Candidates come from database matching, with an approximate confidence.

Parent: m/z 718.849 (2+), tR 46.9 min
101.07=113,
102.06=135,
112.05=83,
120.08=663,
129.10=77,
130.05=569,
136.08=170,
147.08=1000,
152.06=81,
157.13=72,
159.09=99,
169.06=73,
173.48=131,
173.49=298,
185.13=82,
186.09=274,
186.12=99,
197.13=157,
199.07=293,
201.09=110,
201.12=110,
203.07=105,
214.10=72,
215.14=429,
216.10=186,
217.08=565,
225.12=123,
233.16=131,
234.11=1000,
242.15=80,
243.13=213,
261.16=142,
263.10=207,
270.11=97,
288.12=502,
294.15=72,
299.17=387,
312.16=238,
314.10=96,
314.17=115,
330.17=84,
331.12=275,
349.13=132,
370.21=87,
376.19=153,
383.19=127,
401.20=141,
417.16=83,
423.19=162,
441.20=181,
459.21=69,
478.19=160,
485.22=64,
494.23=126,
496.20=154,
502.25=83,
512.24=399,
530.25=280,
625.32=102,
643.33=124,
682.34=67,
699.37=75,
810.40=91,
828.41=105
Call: ELSEALGQIFDSQ
Conf.: confident, 99%
Modifications: none | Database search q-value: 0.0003 | Protein match: Galectin-3-binding protein (LGALS3BP, Q08380) | Protein positions: 138-150 | Organism: Homo sapiens | Termini: one end was not made by the enzyme | Order not fixed by the main ion series: E1-L2, G7-Q8
What each peak is:
imm(Q) 101.07
a1 102.06
imm(F) 120.08
y1-NH3 130.05
y1 147.08
internal-AL-CO 157.13
internal-AL 185.13
internal-GQ 186.09
internal-EA 201.09
internal-LS 201.12
internal-DS 203.07
a2 215.14
y2-H2O 216.10
y2-NH3 217.08
b2-H2O 225.12
internal-IF-CO 233.16
y2 234.11
internal-QI 242.15
b2 243.13
internal-IF 261.16
internal-FD 263.10
internal-SEA-H2O 270.11
internal-SEA 288.12
internal-LGQ 299.17
b3-H2O 312.16
internal-EAL 314.17
b3 330.17
y3-H2O 331.12
y3 349.13
internal-ALGQ 370.21
internal-IFD 376.19
internal-LSEA 401.20
b4-H2O 441.20
b4 459.21
y4-H2O 478.19
y4 496.20
a5 502.25
b5-H2O 512.24
b5 530.25
b6-H2O 625.32
b6 643.33
b7-H2O 682.34
b8-H2O 810.40
b8 828.41

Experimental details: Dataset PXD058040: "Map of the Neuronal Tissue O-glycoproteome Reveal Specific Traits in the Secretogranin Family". The sample originates from Homo sapiens. The sample: strain: SH-SY5Y; material: conditioned culture medium (secretome); genotype: wild type; medium: serum-free RPMI. Digestion protease: trypsin. MS/MS on Orbitrap Fusion, fragmentation by HCD.